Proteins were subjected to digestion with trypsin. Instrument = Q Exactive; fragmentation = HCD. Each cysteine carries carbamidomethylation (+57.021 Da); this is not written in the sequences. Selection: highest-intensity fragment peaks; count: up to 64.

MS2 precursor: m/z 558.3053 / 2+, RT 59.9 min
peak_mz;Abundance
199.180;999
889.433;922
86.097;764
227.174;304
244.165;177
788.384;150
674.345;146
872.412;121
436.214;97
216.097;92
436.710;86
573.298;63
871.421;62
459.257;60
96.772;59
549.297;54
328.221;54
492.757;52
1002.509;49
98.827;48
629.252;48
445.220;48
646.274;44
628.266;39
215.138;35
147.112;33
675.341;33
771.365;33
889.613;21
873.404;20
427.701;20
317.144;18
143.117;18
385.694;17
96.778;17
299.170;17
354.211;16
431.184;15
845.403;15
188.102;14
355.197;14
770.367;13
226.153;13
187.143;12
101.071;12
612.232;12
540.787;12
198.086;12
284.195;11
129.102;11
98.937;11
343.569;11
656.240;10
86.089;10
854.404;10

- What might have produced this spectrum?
  LITNTNSQPK
Certainty: firm
Lower-ranked matches: none found

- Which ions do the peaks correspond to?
  86.10 -> L/I immonium, 101.07 -> Q immonium, 129.10 -> y1-H2O, 147.11 -> y1, 187.14 -> int. IT-CO, 188.10 -> int. TN-CO, 198.09 -> int. TN-H2O, 199.18 -> a2, 215.14 -> int. IT, 216.10 -> int. TN, 226.15 -> y2-H2O, 227.17 -> b2, 244.17 -> y2, 317.14 -> int. TNT, 328.22 -> b3, 354.21 -> y3-H2O, 355.20 -> y3-NH3, 385.69 -> y7-H2O++, 431.18 -> int. TNTN, 436.21 -> y8-H2O++, 436.71 -> y8-NH3++, 445.22 -> y8++, 459.26 -> y4, 492.76 -> y9-H2O++, 549.30 -> p-H2O++, 573.30 -> y5, 674.35 -> y6, 770.37 -> y7-H2O, 771.37 -> y7-NH3, 788.38 -> y7, 871.42 -> y8-H2O, 872.41 -> y8-NH3, 889.43 -> y8, 1002.51 -> y9